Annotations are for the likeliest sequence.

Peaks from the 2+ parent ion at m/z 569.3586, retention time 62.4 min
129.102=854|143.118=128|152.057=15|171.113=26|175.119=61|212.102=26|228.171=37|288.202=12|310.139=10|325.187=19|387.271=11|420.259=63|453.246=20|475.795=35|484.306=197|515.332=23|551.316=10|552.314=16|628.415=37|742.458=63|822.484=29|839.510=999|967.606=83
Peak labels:
* 175.119 = y1
* 288.202 = y2
* 387.271 = y3
* 515.332 = y4
* 628.415 = y5
* 742.458 = y6
* 839.510 = y7
* 420.259 = y7++
* 967.606 = y8
* 484.306 = y8++
* 171.113 = b2
* 822.484 = y7-NH3
* 475.795 = y8-NH3++
* 143.118 = a2
* 212.102 = internal PN
* 228.171 = internal VK
* 325.187 = internal PNL
* 453.246 = internal PNLQ
* 552.314 = internal PNLQV
Peptide candidates: {"AVKPNLQVLR": 0.99}
PTMs: none
Elemental formula: C51H92N16O13
Explained intensity: 68%
Bond coverage: 8 of 9
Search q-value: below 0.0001
Organism: Homo sapiens

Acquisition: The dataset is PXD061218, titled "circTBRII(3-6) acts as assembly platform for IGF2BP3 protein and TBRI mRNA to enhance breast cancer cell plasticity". The sample is from Homo sapiens. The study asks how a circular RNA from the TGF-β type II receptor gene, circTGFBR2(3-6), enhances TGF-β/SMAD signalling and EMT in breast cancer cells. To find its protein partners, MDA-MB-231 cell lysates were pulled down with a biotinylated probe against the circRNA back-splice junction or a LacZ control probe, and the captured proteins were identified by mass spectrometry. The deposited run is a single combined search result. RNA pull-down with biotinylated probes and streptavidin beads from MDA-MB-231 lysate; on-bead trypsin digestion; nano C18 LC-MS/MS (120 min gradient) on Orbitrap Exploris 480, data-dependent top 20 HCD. Recorded for this sample: strain: MDA-MB-231; material: cell lysate; extract: RNA pull-down with biotinylated antisense probe, on-bead tryptic digest. Enzyme used for proteolysis: trypsin. The instrument was Orbitrap Exploris 480, and the fragmentation method was HCD.